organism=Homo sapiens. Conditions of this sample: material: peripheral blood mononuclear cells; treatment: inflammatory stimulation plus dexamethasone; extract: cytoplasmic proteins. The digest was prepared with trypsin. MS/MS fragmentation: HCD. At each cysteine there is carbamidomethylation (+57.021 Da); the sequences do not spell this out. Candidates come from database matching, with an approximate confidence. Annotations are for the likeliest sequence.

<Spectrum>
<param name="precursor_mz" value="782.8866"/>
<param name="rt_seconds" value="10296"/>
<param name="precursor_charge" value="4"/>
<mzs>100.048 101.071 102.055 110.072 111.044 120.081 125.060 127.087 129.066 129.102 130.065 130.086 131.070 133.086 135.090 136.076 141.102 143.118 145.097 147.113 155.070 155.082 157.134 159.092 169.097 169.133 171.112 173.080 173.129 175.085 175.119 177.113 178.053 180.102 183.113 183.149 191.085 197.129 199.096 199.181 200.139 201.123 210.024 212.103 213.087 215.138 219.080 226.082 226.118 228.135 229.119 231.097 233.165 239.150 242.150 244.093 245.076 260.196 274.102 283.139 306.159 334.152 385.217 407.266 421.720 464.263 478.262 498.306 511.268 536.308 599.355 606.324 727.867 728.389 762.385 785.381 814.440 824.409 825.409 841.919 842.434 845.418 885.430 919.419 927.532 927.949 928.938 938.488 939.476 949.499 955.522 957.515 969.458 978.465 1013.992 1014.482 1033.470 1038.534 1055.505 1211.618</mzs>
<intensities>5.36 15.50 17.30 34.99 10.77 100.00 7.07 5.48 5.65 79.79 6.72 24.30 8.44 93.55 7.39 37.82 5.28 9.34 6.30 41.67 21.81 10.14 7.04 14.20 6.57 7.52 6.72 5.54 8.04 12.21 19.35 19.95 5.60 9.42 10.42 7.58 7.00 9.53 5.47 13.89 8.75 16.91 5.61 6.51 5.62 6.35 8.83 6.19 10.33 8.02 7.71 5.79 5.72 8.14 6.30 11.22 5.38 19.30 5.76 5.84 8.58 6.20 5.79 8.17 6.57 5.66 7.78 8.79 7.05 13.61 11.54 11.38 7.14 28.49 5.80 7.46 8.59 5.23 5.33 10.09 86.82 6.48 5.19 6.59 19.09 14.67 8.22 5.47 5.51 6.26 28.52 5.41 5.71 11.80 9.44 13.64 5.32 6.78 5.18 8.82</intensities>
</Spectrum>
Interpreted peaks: y1 147.113; y2 260.196; y3 407.266; y4 536.308; y7 885.430; y10 1211.618; y10^2+ 606.324; y12^2+ 727.867; y13^2+ 785.381; y14^2+ 841.919; y16^2+ 927.949; y17^2+ 978.465; y18^2+ 1013.992; b3 385.217; b4 498.306; b5 599.355; b6 728.389; b7 842.434; b7^2+ 421.720; b8 955.522; b8^2+ 478.262; y1-18 129.102; y1-17 130.086; y16-17^2+ 919.419; y17-18^2+ 969.458; b2-17 239.150; b2-17^2+ 120.081; b7-17 825.409; b8-17 938.488; a7 814.440; internal TGD 274.102; imm Q 101.071; imm E 102.055
Candidate: VREITENLM(ox)ATGDLDQDGRISFDEFIK (near certain)
Elemental formula: C134H214N36O48S | Error: +1.3 ppm | Intensity explained: 47% | Organism: Homo sapiens | Stretches of unproven order: V1-E3, G12-D13, Q16-D17, G18-I20, S21-D23